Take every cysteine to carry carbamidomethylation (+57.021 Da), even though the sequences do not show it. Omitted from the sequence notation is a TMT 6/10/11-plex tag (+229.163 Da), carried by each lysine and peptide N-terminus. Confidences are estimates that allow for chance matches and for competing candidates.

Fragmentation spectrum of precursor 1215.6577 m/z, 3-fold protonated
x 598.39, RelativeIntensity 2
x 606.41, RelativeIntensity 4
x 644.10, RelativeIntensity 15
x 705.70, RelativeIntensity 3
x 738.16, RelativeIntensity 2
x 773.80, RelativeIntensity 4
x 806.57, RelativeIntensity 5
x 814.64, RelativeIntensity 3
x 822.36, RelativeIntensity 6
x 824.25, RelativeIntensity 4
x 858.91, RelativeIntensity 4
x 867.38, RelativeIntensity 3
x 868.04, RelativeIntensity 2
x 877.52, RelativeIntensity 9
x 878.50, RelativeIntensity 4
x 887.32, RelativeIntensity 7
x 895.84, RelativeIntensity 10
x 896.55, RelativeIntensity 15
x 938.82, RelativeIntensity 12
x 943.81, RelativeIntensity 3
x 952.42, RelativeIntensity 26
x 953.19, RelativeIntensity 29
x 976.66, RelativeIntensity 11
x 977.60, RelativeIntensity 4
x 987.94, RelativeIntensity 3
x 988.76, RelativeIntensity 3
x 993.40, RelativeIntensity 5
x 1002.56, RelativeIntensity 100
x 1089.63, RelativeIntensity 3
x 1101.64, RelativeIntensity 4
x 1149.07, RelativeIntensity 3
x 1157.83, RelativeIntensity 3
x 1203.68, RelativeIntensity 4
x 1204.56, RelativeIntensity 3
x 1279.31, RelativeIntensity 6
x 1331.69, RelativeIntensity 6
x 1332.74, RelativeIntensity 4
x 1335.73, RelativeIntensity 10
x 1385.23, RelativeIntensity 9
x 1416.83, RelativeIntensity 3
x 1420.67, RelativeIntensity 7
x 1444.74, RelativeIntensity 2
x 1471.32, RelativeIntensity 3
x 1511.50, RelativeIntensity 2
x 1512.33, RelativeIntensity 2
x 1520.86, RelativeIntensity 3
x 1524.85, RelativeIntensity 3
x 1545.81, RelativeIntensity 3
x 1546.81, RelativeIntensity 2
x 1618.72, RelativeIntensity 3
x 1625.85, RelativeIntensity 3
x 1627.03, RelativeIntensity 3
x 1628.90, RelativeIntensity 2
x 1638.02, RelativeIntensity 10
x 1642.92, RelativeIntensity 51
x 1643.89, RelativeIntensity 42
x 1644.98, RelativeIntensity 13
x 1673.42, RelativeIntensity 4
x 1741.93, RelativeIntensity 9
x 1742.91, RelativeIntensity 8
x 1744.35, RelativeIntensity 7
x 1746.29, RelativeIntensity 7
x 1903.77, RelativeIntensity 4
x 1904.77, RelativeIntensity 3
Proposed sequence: AAPESEKDTSATSGIVPTLQNIVATVTLGCR, 0.99
Modified residues: only the fixed ones
Elemental formula: C150[13C]8H268N40[15N]2O53S
Monoisotopic mass: 3643.9497 Da
Matched intensity: 46%
Protein: TATA-box-binding protein (SPT15, P13393)
Taxon: Saccharomyces cerevisiae
Precursor neutral mass: 3643.951 Da
Stretches of unproven order: A1-E4, S5-D8, T9-G14, P17-T18, T25-V26, T27-R31
Interpreted peaks:
- 606.41: y5
- 806.57: y7
- 877.52: y8
- 976.66: y9
- 1089.63: y10
- 1203.68: y11
- 1331.69: y12
- 1444.74: y13
- 1642.92: y15
- 1741.93: y16
- 598.39: b4
- 644.10: b8++
- 895.84: b14++
- 952.42: b15++
- 1157.83: b19++
- 1385.23: b23++
- 1625.85: y15-NH3
- 938.82: y25-H2O+++ or y25-NH3+++
- 878.50: y8 M+1
- 977.60: y9 M+1
- 1204.56: y11 M+1
- 1332.74: y12 M+1
- 1627.03: y15-NH3 M+1
- 1643.89: y15 M+1
- 1742.91: y16 M+1

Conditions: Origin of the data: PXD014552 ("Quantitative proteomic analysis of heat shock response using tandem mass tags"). Organism(s): Saccharomyces cerevisiae. Recorded for this sample: run type: fraction series; method: TMT 2-plex, multinotch SPS-MS3, Orbitrap Fusion; fraction: super-fraction 6. Low-resolution MS/MS; allow 0.5 m/z on fragment masses.